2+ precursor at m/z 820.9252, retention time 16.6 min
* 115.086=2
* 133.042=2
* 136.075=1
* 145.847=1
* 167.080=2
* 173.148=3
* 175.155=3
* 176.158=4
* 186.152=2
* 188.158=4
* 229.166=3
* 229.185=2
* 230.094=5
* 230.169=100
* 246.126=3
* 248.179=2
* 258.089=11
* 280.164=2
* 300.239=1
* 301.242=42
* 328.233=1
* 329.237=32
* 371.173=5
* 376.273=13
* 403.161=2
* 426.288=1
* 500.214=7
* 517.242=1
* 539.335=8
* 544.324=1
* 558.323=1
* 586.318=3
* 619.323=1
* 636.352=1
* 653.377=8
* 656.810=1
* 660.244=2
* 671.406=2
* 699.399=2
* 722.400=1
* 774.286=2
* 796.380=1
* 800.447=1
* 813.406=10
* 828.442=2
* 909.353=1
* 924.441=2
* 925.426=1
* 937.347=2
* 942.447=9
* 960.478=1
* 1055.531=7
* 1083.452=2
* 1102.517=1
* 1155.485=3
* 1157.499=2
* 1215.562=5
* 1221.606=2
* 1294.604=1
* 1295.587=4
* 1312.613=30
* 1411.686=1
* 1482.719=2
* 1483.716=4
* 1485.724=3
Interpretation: (+229.16)-VPC(+57.02)LEC(+57.02)NYK(+229.16) 99%
Modified residues: a TMT 6/10/11-plex tag on the N-terminus, carbamidomethylation on C3, carbamidomethylation on C6 and a TMT 6/10/11-plex tag on K9 | Chemical formula: C66[13C]8H119N15[15N]2O20S2 | Intensity explained: 84% | Cleavages seen: 8 of 8 | Measured neutral mass: 1639.836 Da | Order not shown by the fragments: none
Annotated peaks: 376.273: y1 | 539.335: y2 | 653.377: y3 | 813.406: y4 | 942.447: y5 | 1055.531: y6 | 1215.562: y7 | 1312.613: y8 | 656.810: y8++ | 329.237: b1 | 426.288: b2 | 586.318: b3 | 699.399: b4 | 828.442: b5 | 1102.517: b7 | 636.352: y3-NH3 | 796.380: y4-NH3 | 924.441: y5-H2O | 925.426: y5-NH3 | 1294.604: y8-H2O | 1295.587: y8-NH3 | 301.242: a1 | 558.323: a3 | 671.406: a4 | 800.447: a5 | 230.094: int(PC(+57.02)-CO) | 258.089: int(PC(+57.02)) | 371.173: int(PC(+57.02)L) | 403.161: int(C(+57.02)LE) | 500.214: int(PC(+57.02)LE) | 660.244: int(PC(+57.02)LEC(+57.02)) | 774.286: int(PC(+57.02)LEC(+57.02)N) | 133.042: immonium C(cam) | 136.075: immonium Y | 230.169: whole tag

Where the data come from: Enzymatic digestion was performed using trypsin. Tandem mass spectra were obtained by HCD.